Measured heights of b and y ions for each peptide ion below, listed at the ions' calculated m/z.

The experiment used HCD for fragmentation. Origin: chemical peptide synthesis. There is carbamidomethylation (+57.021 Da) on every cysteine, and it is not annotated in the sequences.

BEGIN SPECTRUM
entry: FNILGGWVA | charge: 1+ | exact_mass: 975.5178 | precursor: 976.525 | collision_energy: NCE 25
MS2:
375.203|0.65 "y3"
432.224|0.15 "y4"
488.287|0.20 "b4"
545.308|0.15 "b5"
602.330|0.43 "y6"
788.409|0.78 "b7"
887.477|1.00 "b8"
END SPECTRUM

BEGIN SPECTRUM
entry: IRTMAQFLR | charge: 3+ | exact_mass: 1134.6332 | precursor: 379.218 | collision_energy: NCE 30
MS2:
175.119|0.61 "y1"
186.124|0.01 "b3(2+)"
218.139|0.02 "y3(2+)"
251.644|0.02 "b4(2+)"
270.192|0.17 "b2"
287.163|0.03 "b5(2+)"
288.203|0.44 "y2"
371.240|0.38 "b3"
435.271|1.00 "y3"
502.281|0.58 "b4"
511.782|0.06 "y8(2+)"
563.330|0.33 "y4"
573.318|0.54 "b5"
634.367|0.16 "y5"
701.376|0.16 "b6"
END SPECTRUM

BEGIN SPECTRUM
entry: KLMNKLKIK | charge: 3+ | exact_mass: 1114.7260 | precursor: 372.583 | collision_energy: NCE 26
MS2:
147.113|1.00 "y1"
242.186|0.12 "b2"
251.192|0.07 "y4(2+)"
260.197|0.15 "y2"
372.261|0.07 "y6(2+)"
388.292|0.20 "y3"
428.775|0.10 "b7(2+)"
437.781|0.34 "y7(2+)"
485.318|0.20 "b8(2+)"
487.270|0.10 "b4"
494.323|0.73 "y8(2+)"
615.365|0.05 "b5"
629.471|0.07 "y5"
728.449|0.07 "b6"
743.514|0.12 "y6"
874.554|0.05 "y7"
END SPECTRUM

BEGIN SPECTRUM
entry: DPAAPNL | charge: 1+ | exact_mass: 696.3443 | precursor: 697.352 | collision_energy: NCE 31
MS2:
213.087|0.13 "b2"
246.145|0.14 "y2"
284.124|0.57 "b3"
343.198|1.00 "y3"
355.161|0.26 "b4"
414.235|0.11 "y4"
452.214|0.02 "b5"
582.325|0.01 "y6"
END SPECTRUM

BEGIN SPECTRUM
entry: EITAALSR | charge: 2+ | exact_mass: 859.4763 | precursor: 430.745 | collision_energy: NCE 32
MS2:
175.119|0.13 "y1"
243.134|0.08 "b2"
262.151|0.16 "y2"
309.682|0.01 "y6(2+)"
375.235|0.31 "y3"
446.272|0.74 "y4"
517.309|0.48 "y5"
618.357|1.00 "y6"
731.441|0.01 "y7"
END SPECTRUM

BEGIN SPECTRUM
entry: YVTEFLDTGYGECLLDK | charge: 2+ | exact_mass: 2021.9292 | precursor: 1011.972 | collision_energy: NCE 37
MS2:
147.113|0.25 "y1"
262.140|0.59 "y2"
263.139|1.00 "b2"
364.187|0.36 "b3"
375.224|0.41 "y3"
488.308|0.32 "y4"
493.229|0.19 "b4"
640.298|0.05 "b5"
648.339|0.62 "y5"
777.381|0.18 "y6"
834.403|0.55 "y7"
997.466|0.25 "y8"
1054.487|0.45 "y9"
1155.535|0.46 "y10"
1270.562|0.34 "y11"
1383.646|0.19 "y12"
1530.714|0.11 "y13"
END SPECTRUM

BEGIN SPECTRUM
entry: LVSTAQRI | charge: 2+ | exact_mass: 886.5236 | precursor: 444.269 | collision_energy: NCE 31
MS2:
213.160|0.12 "b2"
416.262|0.04 "y3"
487.299|0.09 "y4"
588.346|0.09 "y5"
675.378|1.00 "y6"
756.436|0.01 "b7"
774.447|0.10 "y7"
END SPECTRUM

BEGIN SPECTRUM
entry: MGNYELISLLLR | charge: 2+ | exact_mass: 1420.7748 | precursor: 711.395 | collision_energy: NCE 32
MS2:
175.119|0.18 "y1"
189.069|0.14 "b2"
288.203|0.10 "y2"
303.112|0.51 "b3"
401.287|0.11 "y3"
466.175|0.09 "b4"
514.371|0.13 "y4"
595.218|0.06 "b5"
601.403|0.82 "y5"
708.302|0.06 "b6"
714.487|0.86 "y6"
827.571|1.00 "y7"
956.614|0.94 "y8"
1119.677|0.39 "y9"
1233.720|0.06 "y10"
1290.742|0.19 "y11"
END SPECTRUM

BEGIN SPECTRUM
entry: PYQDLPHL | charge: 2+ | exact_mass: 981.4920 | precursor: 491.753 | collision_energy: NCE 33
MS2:
132.102|0.16 "y1"
261.123|0.24 "b2"
269.161|0.38 "y2"
366.214|1.00 "y3"
389.182|0.06 "b3"
426.206|0.07 "b7(2+)"
479.298|0.10 "y4"
504.209|0.16 "b4"
594.325|0.16 "y5"
617.293|0.13 "b5"
714.346|0.08 "b6"
722.383|0.20 "y6"
851.405|0.03 "b7"
885.446|0.38 "y7"
END SPECTRUM

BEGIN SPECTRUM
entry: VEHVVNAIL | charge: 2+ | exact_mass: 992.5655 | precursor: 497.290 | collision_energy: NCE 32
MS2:
132.102|0.27 "y1"
245.186|0.06 "y2"
339.682|0.07 "b6(2+)"
366.177|0.32 "b3"
375.201|0.04 "b7(2+)"
465.246|0.29 "b4"
564.314|0.17 "b5"
678.357|0.30 "b6"
749.394|1.00 "b7"
862.478|0.05 "b8"
END SPECTRUM

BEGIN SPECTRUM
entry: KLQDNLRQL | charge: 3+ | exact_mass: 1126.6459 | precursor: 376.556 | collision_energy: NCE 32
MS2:
132.102|0.33 "y1"
185.626|0.04 "b3(2+)"
242.186|0.39 "b2"
260.160|0.04 "y2"
370.245|0.27 "b3"
416.262|1.00 "y3"
434.754|0.19 "b7(2+)"
485.272|0.33 "b4"
529.346|0.46 "y4"
599.315|0.13 "b5"
643.389|0.04 "y5"
712.399|0.06 "b6"
END SPECTRUM

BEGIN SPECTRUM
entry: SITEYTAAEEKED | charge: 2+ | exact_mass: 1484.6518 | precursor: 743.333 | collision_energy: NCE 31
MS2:
201.123|1.00 "b2"
302.171|0.41 "b3"
391.182|0.47 "y3"
431.214|0.22 "b4"
520.225|0.42 "y4"
594.277|0.06 "b5"
649.268|0.40 "y5"
720.305|0.61 "y6"
791.342|0.66 "y7"
892.389|0.97 "y8"
1055.453|0.88 "y9"
1184.495|0.48 "y10"
1285.543|0.77 "y11"
END SPECTRUM

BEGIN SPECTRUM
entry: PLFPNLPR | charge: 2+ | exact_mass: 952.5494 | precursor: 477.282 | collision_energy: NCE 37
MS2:
175.119|0.04 "y1"
211.144|0.60 "b2"
272.172|0.13 "y2"
298.679|0.13 "y5(2+)"
358.213|0.02 "b3"
385.256|0.05 "y3"
499.299|0.12 "y4"
596.352|1.00 "y5"
743.420|0.60 "y6"
856.504|0.27 "y7"
END SPECTRUM